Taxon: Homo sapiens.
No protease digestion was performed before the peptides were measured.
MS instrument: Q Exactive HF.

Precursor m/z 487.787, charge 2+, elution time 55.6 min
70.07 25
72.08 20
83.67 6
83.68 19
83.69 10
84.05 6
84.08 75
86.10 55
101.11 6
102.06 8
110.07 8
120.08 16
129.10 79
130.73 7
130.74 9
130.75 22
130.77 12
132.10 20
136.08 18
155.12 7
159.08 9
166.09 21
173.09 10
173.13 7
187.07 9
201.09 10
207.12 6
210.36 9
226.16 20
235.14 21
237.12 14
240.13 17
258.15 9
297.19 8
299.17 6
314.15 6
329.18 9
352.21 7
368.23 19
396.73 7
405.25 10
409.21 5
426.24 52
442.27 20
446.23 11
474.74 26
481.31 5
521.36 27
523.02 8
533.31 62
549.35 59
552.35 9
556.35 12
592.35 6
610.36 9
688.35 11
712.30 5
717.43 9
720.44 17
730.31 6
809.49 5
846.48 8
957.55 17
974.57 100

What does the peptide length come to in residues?
Length: 9 residues.

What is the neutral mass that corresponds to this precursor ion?
973.559 Da = 2 × (m/z − 1.00728).

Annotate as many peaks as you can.
  70.07 Imm-P
  84.05 Imm-E-H2O
  84.08 Imm-K-NH3
  86.10 Imm-L/I
  101.11 a(1)
  102.06 Imm-E
  120.08 Imm-F
  166.09 y(1)
  237.12 y(2)
  240.13 b(2)-H2O
  258.15 b(2)
  297.19 internal PKA
  329.18 b(3)
  368.23 internal PKAA
  396.73 b(8)-NH3++
  405.25 b(8)++
  442.27 b(4)
  533.31 y(5)
  717.43 y(7)
  720.44 b(7)-H2O
  809.49 b(8)
  846.48 y(8)
  974.57 prec

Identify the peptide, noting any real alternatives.
KEALPKAAF
How sure: firm

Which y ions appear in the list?
y1, y2, y5, y7 and y8.

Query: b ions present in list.
b2, b3, b4 and b8.

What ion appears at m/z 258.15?
The ion b(2) accounts for m/z 258.15: the first 2 residues (KE), charge 1+.

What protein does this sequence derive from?
Protein Red (IK, Q13123), residues 496 to 504.